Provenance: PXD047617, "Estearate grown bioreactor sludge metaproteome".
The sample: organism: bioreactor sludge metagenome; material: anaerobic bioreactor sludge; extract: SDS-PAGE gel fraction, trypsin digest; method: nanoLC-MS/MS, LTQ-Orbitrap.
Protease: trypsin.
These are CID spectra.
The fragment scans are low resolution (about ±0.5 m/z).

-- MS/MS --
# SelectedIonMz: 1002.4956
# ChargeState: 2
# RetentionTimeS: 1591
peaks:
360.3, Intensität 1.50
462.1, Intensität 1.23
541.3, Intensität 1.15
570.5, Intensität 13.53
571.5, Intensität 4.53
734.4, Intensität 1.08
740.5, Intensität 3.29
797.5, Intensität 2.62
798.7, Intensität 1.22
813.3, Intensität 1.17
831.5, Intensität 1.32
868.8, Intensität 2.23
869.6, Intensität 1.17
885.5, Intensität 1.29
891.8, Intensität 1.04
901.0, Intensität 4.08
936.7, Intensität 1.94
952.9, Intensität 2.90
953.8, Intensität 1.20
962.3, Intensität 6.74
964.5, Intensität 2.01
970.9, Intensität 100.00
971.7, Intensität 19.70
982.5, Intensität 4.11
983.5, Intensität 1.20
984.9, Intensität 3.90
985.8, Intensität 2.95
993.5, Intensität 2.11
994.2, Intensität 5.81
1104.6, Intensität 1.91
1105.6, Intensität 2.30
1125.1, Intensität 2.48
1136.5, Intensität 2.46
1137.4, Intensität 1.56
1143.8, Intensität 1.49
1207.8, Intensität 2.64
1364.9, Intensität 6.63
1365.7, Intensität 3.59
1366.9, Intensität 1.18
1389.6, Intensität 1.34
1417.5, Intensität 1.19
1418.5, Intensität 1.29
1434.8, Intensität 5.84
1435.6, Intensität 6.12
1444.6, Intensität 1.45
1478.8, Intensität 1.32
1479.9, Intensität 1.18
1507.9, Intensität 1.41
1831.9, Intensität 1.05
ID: GM(+15.99)TGYNPYVHAGGIPLGQR [0.90]
Modifications: oxidation on M2; Monoisotopic mass: 2002.9683 Da; Error: +4.1 ppm; Share of listed intensity explained: 27%; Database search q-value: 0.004; Precursor neutral mass: 2002.977 Da; Order not fixed by the main ion series: G1-N6, P7-H10, G13-I14, P15-L16, G17-R19
Matched peaks: 570.5 = y5, 1364.9 = y13, 1435.6 = b14 iso1, 1434.8 = b14, 571.5 = y5 iso1, 982.5 = b9-NH3, 1365.7 = y13 iso1, 740.5 = y7, 1207.8 = b11, 797.5 = y8, 1136.5 = b10, 868.8 = y9, 993.5 = parent-H2O²⁺, 1137.4 = b10 iso1, 360.3 = y3, 798.7 = y8 iso1, 983.5 = b9-NH3 iso1, 869.6 = y9 iso1